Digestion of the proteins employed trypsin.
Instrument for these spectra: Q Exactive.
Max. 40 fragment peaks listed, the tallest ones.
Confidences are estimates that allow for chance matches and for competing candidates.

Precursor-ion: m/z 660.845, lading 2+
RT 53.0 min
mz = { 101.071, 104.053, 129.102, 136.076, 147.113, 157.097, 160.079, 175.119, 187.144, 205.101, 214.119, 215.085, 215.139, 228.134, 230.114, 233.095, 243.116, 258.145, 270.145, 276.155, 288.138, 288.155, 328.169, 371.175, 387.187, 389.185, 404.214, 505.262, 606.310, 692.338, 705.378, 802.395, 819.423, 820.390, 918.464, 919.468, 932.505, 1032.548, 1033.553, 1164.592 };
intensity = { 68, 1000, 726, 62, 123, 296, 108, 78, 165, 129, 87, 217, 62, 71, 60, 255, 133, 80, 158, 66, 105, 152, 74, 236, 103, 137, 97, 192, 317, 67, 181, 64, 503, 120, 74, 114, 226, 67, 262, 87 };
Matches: {"GVMTINVTTQEK": "99%"}
Modified residues: none; Calculated monoisotopic mass: 1319.6755 Da; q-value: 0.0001; Neutral mass: 1319.675 Da; Stretches of unproven order: G1-V2
Assignments: [(147.113, "y1"), (276.155, "y2"), (404.214, "y3"), (505.262, "y4"), (606.310, "y5"), (705.378, "y6"), (819.423, "y7"), (932.505, "y8"), (1033.553, "y9"), (1164.592, "y10"), (157.097, "b2"), (288.138, "b3"), (389.185, "b4"), (258.145, "y2-18"), (387.187, "y3-17"), (802.395, "y7-17"), (371.175, "b4-18"), (129.102, "a2"), (187.144, "TI-28 internal"), (205.101, "MT-28 internal"), (214.119, "NV internal"), (215.085, "MT-18 internal"), (215.139, "TI internal"), (228.134, "IN internal"), (230.114, "TQ internal"), (233.095, "MT internal"), (101.071, "immonium Q"), (104.053, "immonium M")]